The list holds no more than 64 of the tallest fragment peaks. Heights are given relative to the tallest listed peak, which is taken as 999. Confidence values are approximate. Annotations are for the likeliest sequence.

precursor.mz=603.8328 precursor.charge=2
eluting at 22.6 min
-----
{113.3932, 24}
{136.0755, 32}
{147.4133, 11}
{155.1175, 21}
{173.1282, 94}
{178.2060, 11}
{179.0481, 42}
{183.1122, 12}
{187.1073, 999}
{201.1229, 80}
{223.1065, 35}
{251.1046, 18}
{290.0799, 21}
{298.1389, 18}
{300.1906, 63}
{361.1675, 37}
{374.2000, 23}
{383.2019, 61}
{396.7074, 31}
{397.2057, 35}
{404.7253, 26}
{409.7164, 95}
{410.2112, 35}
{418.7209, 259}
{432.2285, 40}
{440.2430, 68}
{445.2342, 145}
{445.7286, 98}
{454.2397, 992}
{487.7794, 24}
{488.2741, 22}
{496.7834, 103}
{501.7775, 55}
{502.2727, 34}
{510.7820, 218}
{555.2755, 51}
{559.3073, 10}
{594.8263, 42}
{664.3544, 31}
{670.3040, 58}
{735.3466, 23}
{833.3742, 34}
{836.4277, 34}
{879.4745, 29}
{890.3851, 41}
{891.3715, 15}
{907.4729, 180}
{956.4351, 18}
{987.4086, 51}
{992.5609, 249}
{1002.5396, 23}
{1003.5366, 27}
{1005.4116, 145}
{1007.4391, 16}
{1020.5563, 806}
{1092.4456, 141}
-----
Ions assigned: y2 +PA (187.1073), y3 +L (300.1906), b5 (664.3544), b6++ +T (383.2019), b7 +A (836.4277), b7++ (418.7209), b8 +A (907.4729), b8++ (454.2397), b9 +L (1020.5563), b9++ (510.7820), b10++ +P (559.3073), b6-H2O++ (374.2000), b7-H2O++ (409.7164), b7-NH3++ (410.2112), b8-H2O++ (445.2342), b8-NH3++ (445.7286), b9-H2O (1002.5396), b9-NH3 (1003.5366), b9-H2O++ (501.7775), b9-NH3++ (502.2727), a8 (879.4745), a9 (992.5609), p-H2O++ (594.8263)
Proposed sequence: QERLHTAALPA [0.99]
Formula: C52H87N17O16; Theoretical neutral mass: 1205.6517 Da; Error: -0.5 ppm; Intensity explained: 76%; Bonds covered: 6 of 10; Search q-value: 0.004; Order not fixed by the main ion series: Q1-H5

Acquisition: Experimental condition: run type: standard; material: synthetic tryptic peptide pool. Mass spectrometer: Orbitrap Fusion ETD. Fragmentation method: HCD. Material: synthetic peptides.